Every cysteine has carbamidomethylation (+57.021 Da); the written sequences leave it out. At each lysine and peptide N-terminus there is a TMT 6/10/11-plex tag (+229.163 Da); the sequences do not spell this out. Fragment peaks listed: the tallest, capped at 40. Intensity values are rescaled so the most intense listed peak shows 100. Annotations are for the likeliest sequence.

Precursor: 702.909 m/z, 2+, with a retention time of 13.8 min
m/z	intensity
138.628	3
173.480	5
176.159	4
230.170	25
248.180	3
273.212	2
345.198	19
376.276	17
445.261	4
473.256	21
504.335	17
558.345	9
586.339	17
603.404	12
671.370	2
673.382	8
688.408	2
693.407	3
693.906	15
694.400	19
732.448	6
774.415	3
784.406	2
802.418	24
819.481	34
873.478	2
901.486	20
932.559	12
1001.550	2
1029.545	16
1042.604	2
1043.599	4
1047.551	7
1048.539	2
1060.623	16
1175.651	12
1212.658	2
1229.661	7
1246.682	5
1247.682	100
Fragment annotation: y1 (376.276) | y2 (504.335) | y3 (603.404) | y4 (732.448) | y5 (819.481) | y6 (932.559) | y7 (1060.623) | b1 (345.198) | b2 (473.256) | b3 (586.339) | b5 (802.418) | b6 (901.486) | b7 (1029.545) | y7-H2O (1042.604) | y7-NH3 (1043.599) | b5-H2O (784.406) | a2 (445.261) | a3 (558.345) | a7 (1001.550) | p-H2O(2+) (693.906) | p-NH3(2+) (694.400) | tag ion (230.170)
Sequence: DQISEVQK (0.99)
Modified residues: only the fixed ones
Chemical formula: C55[13C]8H107N13[15N]2O20
Monoisotopic mass: 1403.8026 Da
Intensity explained: 65%
Bonds covered: 7 of 7
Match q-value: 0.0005
Species: Chlamydomonas reinhardtii
Order not shown by the fragments: none

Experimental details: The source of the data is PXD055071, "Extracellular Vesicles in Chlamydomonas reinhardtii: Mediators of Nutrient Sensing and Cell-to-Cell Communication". Species: Chlamydomonas reinhardtii. Conditions of this sample: material: extracellular vesicles from culture medium. Digest: trypsin. The instrument was Orbitrap Fusion, and the fragmentation method was HCD.